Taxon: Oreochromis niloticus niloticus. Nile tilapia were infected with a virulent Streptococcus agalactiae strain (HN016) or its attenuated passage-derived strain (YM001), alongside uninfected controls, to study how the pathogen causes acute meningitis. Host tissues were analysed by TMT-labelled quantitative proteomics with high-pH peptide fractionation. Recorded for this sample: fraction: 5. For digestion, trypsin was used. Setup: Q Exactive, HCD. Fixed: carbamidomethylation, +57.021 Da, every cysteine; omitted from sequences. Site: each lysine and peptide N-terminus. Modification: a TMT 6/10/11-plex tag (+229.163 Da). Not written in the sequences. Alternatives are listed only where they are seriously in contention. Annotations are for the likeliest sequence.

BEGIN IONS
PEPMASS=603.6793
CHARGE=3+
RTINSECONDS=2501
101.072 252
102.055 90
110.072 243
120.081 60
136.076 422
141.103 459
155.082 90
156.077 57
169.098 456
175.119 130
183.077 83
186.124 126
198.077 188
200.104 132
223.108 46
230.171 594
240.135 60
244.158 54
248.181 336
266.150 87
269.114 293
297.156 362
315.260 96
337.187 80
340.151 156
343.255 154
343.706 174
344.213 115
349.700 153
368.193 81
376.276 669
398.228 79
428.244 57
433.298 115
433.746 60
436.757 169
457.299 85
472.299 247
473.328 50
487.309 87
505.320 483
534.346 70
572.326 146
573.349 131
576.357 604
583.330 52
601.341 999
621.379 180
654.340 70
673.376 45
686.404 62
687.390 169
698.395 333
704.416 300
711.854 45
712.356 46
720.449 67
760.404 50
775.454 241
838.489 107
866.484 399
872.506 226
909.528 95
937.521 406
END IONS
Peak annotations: 601.341 b3, 376.276 y1, 576.357 y3, 230.171 cleaved tag, 505.320 y2, 141.103 internal PA-28, 169.098 internal PA, 937.521 b7, 866.484 b6, 297.156 internal PAQ, 698.395 b4, 704.416 y4, 101.072 Q immonium, 472.299 b2, 775.454 y5, 872.506 y6, 343.706 y4-18(2+), 687.390 y4-17, 436.757 y6(2+), 343.255 b1, 200.104 internal AQ, 573.349 a3, 838.489 a6, 315.260 a1, 909.528 a7, 102.055 E immonium, 266.150 internal PPA, 487.309 y2-18, 368.193 internal APAQ, 337.187 internal PPAA, 686.404 y4-18, 240.135 internal PAA, 428.244 y6-17(2+), 244.158 y2-18(2+), 583.330 b3-18
Assignment: IEEPPAAPAQAEK
Certainty: 99%
Not ruled out: n/a
Formula: C75[13C]8H135N17[15N]2O25
Calculated monoisotopic mass: 1808.0086 Da
Error: +4.1 ppm
Backbone bonds with an ion: 11 of 12
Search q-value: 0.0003
Source protein: Eukaryotic translation initiation factor 4 gamma, 1a (EIF4G1, A0A669DQA1)
Precursor neutral mass: 1808.016 Da
Residues the ladder does not order: P5-A6